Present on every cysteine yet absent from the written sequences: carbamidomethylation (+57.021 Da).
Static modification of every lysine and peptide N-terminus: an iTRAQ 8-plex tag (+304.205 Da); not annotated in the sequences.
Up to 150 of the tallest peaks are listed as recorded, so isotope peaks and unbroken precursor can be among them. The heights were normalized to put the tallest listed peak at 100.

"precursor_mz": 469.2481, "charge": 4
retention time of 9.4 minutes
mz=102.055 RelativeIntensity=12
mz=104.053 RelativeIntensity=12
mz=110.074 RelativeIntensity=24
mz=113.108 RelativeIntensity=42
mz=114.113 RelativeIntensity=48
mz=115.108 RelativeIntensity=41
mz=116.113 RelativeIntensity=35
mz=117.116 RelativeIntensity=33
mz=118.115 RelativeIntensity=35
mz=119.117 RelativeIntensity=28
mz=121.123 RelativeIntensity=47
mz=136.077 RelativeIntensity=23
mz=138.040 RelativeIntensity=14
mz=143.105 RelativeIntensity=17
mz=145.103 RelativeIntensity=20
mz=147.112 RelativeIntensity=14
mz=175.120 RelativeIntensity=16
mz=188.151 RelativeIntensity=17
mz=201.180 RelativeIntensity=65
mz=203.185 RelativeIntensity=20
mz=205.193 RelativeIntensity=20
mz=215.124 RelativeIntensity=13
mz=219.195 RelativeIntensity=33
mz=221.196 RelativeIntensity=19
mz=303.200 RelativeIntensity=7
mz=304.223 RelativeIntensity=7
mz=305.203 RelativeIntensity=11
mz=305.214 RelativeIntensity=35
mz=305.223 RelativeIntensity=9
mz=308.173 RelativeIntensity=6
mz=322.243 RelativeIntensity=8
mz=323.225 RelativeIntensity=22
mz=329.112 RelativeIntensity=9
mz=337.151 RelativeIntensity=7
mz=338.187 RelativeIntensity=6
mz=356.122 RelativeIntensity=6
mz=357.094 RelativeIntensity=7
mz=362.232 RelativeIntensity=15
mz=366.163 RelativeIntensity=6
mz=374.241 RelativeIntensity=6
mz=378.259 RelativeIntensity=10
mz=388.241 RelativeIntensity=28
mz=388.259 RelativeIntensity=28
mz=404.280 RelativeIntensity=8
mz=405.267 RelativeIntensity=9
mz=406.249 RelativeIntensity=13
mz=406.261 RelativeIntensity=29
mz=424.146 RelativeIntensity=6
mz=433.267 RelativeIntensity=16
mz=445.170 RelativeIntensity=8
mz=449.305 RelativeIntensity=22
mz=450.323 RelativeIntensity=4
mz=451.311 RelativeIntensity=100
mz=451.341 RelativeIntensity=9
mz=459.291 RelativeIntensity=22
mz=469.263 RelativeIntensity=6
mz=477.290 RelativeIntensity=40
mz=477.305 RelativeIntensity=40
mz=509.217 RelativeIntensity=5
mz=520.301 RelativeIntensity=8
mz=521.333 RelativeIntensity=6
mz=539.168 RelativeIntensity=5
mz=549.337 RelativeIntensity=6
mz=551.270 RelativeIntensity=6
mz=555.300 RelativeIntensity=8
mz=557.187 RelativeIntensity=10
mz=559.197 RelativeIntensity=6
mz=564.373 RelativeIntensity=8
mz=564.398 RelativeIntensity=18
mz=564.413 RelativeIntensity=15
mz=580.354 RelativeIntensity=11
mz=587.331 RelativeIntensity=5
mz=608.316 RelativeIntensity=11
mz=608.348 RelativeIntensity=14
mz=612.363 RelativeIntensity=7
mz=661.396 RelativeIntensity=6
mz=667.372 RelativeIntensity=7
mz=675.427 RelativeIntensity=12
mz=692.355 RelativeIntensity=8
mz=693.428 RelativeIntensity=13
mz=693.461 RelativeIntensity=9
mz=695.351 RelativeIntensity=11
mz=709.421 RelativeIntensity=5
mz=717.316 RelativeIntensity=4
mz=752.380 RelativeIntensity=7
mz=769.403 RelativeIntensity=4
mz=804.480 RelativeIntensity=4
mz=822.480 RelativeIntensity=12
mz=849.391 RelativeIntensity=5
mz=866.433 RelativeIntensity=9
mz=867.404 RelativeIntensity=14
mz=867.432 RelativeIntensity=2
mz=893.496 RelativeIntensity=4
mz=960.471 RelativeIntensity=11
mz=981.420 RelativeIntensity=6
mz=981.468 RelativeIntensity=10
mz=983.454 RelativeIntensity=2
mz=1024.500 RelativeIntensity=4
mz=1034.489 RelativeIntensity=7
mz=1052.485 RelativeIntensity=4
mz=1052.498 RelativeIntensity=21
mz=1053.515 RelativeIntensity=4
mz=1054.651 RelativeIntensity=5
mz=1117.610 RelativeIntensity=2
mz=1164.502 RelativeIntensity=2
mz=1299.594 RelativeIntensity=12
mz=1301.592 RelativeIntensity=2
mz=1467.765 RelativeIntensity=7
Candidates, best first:
- TAMSGDNAEEIK [0.99]
Error: -4.2 ppm
Cleavages seen: 9 of 11
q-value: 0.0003
Order not fixed by the main ion series: S4-G5
Fragment assignments: 451.311 (y1); 564.398 (y2); 822.480 (y4); 406.261 (b1); 477.305 (b2); 608.348 (b3); 752.380 (b5); 867.404 (b6); 981.468 (b7); 1052.498 (b8); 675.427 (y3-H2O); 804.480 (y4-H2O); 459.291 (b2-H2O); 849.391 (b6-H2O); 1034.489 (b8-H2O); 1164.502 (b9-NH3); 378.259 (a1); 449.305 (a2); 580.354 (a3); 1024.500 (a8); 102.055 (E immonium); 104.053 (M immonium); 305.214 (tag ion); 113.108 (reporter); 114.113 (reporter); 115.108 (reporter); 116.113 (reporter); 117.116 (reporter); 118.115 (reporter); 119.117 (reporter)

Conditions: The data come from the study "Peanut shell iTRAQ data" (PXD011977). The biological source of the sample is Arachis hypogaea. Recorded for this sample: run type: fraction series; material: shell; extract: high-pH reversed-phase peptide fraction; itraq channels: mixed treatment conditions. The peptides come from proteins digested with trypsin. Acquisition was done on TripleTOF 5600.